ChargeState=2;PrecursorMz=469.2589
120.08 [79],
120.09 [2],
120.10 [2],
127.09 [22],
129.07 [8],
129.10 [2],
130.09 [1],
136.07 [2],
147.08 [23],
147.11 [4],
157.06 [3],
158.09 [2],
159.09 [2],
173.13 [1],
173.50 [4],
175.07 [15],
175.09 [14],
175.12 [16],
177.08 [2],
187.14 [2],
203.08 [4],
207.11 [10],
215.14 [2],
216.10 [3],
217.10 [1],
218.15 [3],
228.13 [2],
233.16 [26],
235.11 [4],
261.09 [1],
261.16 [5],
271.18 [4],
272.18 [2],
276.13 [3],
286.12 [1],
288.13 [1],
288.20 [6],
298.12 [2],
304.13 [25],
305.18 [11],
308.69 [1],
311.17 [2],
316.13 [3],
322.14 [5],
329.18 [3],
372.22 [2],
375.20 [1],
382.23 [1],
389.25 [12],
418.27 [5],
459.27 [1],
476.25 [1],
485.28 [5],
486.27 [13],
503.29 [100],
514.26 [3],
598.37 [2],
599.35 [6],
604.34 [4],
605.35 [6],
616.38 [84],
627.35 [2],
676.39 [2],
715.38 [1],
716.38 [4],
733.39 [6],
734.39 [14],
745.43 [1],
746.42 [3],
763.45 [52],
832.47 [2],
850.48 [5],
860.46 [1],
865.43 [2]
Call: SSFINTLR
Confidence in the match: 99%
Modified residues: none; Molecular formula: C41H68N12O13; Error: +0.4 ppm; Explained intensity: 78%; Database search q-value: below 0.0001; Residues whose order the peaks leave open: none
Matched peaks:
  120.08 immonium F
  147.08 a(2)
  157.06 b(2)-H2O
  158.09 y(1)-NH3
  175.07 b(2)
  175.12 y(1)
  187.14 internal TL-CO
  207.11 internal SF-CO
  215.14 internal TL
  216.10 internal NT
  217.10 internal SF-H2O
  228.13 internal IN
  233.16 internal FI-CO
  235.11 internal SF
  261.16 internal FI
  271.18 y(2)-NH3
  288.20 y(2)
  304.13 b(3)-H2O
  308.69 y(5)^2
  311.17 internal INT-H2O
  322.14 b(3)
  329.18 internal INT
  372.22 y(3)-NH3
  375.20 internal FIN
  382.23 y(6)^2
  389.25 y(3)
  485.28 y(4)-H2O
  486.27 y(4)-NH3
  503.29 y(4)
  598.37 y(5)-H2O
  599.35 y(5)-NH3
  616.38 y(5)
  745.43 y(6)-H2O
  746.42 y(6)-NH3
  763.45 y(6)
  832.47 y(7)-H2O
  850.48 y(7)

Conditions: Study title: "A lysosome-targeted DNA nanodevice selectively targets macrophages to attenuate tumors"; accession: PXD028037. The sample was taken from Mus musculus. Cells lysed in 4% sodium deoxycholate, reduced with DTT, alkylated with iodoacetamide, trypsin digested overnight, SDC removed by TFA precipitation, desalted on Oasis HLB µElution plate; LC-MS/MS on Orbitrap Fusion Lumos. The proteins had been digested by trypsin. Fragmentation was carried out by HCD, with Orbitrap Fusion Lumos as the instrument.